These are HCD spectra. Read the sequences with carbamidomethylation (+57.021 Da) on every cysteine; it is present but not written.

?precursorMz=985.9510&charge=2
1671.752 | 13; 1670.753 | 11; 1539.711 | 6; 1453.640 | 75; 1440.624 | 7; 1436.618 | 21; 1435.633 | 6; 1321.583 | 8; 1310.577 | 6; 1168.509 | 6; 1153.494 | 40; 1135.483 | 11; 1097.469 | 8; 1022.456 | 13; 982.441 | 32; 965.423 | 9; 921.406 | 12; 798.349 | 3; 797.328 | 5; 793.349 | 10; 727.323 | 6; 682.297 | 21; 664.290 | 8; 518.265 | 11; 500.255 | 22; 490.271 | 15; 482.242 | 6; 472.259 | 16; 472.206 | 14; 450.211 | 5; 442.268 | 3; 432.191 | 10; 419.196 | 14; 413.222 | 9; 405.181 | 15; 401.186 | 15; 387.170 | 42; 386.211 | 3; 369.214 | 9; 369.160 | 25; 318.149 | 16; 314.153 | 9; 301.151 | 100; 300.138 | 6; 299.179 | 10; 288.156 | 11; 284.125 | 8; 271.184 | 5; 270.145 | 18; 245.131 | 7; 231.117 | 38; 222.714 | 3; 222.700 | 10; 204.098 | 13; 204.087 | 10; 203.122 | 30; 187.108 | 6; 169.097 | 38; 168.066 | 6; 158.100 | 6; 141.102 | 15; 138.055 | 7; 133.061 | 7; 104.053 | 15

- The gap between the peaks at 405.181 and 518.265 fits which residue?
  The gap comes to 113.084. The residue that fits is leucine or isoleucine (L/I), residue mass 113.084.

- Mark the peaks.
  immonium M (104.053) | y1 (133.061) | internal PA-CO (141.102) | internal PA (169.097) | internal VS (187.108) | a2 (203.122) | y2 (204.098) | b2 (231.117) | internal SSL-H2O (270.145) | y3-NH3 (284.125) | internal SSL (288.156) | b3-H2O (300.138) | y3 (301.151) | b3 (318.149) | b4-H2O (387.170) | internal TMPA (401.186) | b4 (405.181) | y4 (432.191) | internal PSHQ (450.211) | internal PSTAD (472.206) | a5 (490.271) | b5-H2O (500.255) | b5 (518.265) | internal PSHQTM (682.297) | y14^2 (727.323) | y9-NH3 (965.423) | y9 (982.441) | y10 (1097.469) | y11 (1168.509) | y14-H2O (1435.633) | y14-NH3 (1436.618) | y14 (1453.640) | b15 (1539.711) | b16 (1670.753) | b16 13C (1671.752)

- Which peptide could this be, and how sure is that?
  1. MVSSLPSTADPSHQTMPAN (firm)

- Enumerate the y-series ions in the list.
  y1, y2, y3, y4, y9, y10, y11 and y14.

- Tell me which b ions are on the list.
  b2, b3, b4, b5, b15 and b16.

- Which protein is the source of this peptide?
  SPATS2-like protein (SPATS2L, Q9NUQ6), residues 407 to 425.

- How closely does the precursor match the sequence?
  Theoretical m/z = 985.9510, thus error = 0.0 ppm.